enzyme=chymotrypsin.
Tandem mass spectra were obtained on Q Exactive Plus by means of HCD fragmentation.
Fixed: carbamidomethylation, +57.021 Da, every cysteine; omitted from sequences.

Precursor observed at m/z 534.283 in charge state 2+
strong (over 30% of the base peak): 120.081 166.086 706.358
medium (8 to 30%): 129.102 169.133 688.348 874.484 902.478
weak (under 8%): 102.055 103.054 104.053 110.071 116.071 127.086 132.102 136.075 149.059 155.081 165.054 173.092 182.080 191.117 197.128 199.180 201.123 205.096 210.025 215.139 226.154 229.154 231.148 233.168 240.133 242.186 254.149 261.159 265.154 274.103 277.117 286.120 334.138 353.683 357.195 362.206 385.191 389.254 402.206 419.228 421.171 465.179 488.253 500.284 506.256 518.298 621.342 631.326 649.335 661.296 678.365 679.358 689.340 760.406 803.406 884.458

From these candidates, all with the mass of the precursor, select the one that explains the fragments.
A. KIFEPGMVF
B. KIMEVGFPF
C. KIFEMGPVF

C (KIFEMGPVF). Matching b and y ions: 8 for A, 3 for B and 13 for C.

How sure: 0.99
Fragment assignments: y1+ at 166.086; y2+ at 265.154; y3+ at 362.206; y4+ at 419.228; b2+ at 242.186; b3+ at 389.254; b4+ at 518.298; b5+ at 649.335; b6+ at 706.358; b6++ at 353.683; b7+ at 803.406; b7++ at 402.206; b8+ at 902.478; y6-H2O+ at 661.296; b4-H2O+ at 500.284; b5-H2O+ at 631.326; b6-H2O+ at 688.348; a5+ at 621.342; a6+ at 678.365; a8+ at 874.484; int GP-CO at 127.086; int GP at 155.081; int PV-CO at 169.133; int PV at 197.128; int GPV at 254.149; int IF at 261.159; int FE at 277.117; int MGP at 286.120; int MGPV at 385.191; int FEMG at 465.179; immonium E at 102.055; immonium M at 104.053; immonium F at 120.081